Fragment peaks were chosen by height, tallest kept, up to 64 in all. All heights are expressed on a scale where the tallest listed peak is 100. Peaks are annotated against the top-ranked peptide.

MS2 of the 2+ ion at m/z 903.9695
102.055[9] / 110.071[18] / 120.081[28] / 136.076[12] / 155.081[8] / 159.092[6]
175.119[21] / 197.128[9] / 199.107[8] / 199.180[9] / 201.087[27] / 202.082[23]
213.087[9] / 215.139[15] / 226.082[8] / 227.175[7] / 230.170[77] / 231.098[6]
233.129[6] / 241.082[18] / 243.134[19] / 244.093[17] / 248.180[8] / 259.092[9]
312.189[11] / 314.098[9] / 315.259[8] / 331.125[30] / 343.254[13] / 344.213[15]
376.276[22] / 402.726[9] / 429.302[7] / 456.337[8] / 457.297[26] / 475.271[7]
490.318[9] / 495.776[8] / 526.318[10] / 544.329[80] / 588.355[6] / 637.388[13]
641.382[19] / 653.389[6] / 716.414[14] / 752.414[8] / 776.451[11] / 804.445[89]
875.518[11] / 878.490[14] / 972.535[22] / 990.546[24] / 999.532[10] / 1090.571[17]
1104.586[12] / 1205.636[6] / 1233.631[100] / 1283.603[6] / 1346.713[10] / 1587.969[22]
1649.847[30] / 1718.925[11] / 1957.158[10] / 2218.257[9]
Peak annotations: immonium E = 102.055 | immonium Y = 136.076 | int. LL-CO = 199.180 | y2-H2O = 201.087 | int. SN = 202.082 | int. EL-CO = 215.139 | int. NE-H2O = 226.082 | int. LL = 227.175 | tag ion = 230.170 | int. EE-CO = 231.098 | int. EE-H2O = 241.082 | int. EL = 243.134 | int. NE = 244.093 | int. EE = 259.092 | int. SNE = 331.125 | b1 = 344.213 | a2 = 429.302 | b2 = 457.297 | b3-H2O = 526.318 | b3 = 544.329 | b4 = 641.382 | a5 = 776.451 | b5 = 804.445 | b7-H2O = 972.535 | b7 = 990.546 | b8 = 1104.586 | a9 = 1205.636 | b9 = 1233.631 | b10 = 1346.713
Peptide call: [+229.1629]-NLSPYVSNELLEEA (99%)
PTMs: a TMT 6/10/11-plex tag on the N-terminus
Formula: C77[13C]4H128N17[15N]O28
Monoisotopic mass: 1805.9250 Da
Error: -0.3 ppm
Bonds covered: 9 of 13
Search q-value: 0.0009
Precursor neutral mass: 1805.924 Da

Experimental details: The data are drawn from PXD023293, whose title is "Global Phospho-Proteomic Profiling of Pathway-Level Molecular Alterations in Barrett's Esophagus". The biological source of the sample is Homo sapiens. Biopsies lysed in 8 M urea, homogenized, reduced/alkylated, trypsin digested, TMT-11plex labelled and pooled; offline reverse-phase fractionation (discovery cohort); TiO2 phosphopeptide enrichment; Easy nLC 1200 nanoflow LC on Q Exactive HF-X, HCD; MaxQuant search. Experimental condition: material: esophageal biopsy; multiplexed: Barrett's esophagus, paired adjacent normal and non-Barrett's control biopsies. The proteins had been digested by trypsin. The mass spectrometer used for acquisition was Q Exactive HF-X. The software merged each recognised isotope cluster into one peak at charge 1.